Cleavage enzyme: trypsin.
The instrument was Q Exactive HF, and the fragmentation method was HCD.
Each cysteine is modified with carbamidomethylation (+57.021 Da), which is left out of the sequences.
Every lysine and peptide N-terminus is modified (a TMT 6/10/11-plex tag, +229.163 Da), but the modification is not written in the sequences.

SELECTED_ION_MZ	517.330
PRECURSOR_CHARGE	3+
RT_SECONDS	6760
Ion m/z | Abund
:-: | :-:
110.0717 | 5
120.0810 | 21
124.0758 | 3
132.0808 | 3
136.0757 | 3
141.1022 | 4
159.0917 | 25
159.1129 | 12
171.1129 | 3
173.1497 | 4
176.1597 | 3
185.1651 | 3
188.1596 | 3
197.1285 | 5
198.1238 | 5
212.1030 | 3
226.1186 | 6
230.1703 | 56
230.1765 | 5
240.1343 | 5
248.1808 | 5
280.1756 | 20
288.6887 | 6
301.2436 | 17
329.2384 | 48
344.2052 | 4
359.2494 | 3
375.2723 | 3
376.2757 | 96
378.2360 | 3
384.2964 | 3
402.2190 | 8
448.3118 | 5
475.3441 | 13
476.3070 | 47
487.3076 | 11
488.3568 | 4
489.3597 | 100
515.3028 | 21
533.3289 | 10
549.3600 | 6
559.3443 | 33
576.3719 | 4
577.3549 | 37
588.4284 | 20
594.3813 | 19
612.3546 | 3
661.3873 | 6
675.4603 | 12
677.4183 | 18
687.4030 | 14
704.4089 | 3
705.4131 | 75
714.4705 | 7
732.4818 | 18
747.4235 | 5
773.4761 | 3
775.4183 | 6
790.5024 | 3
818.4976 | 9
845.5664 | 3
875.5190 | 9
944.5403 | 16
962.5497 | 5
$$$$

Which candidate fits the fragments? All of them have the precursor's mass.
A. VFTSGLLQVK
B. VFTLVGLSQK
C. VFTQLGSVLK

Answer C: VFTQLGSVLK. b and y ions that find a matching peak: 6 for A, 5 for B and 13 for C.

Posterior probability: 0.99
Fragment matches:
- immonium F, 120.0810
- internal-LG, 171.1129
- intact tag, 230.1703
- a_1+, 301.2436
- b_1+, 329.2384
- y_1-NH3+, 359.2494
- y_1+, 376.2757
- a_2+, 448.3118
- b_2+, 476.3070
- y_2+, 489.3597
- a_3+, 549.3600
- b_3-H2O+, 559.3443
- b_3+, 577.3549
- y_3+, 588.4284
- y_4+, 675.4603
- a_4+, 677.4183
- b_4-H2O+, 687.4030
- b_4+, 705.4131
- y_5-H2O+, 714.4705
- y_5+, 732.4818
- a_5+, 790.5024
- b_5+, 818.4976
- y_6+, 845.5664
- b_6+, 875.5190
- b_7-H2O+, 944.5403
- b_7+, 962.5497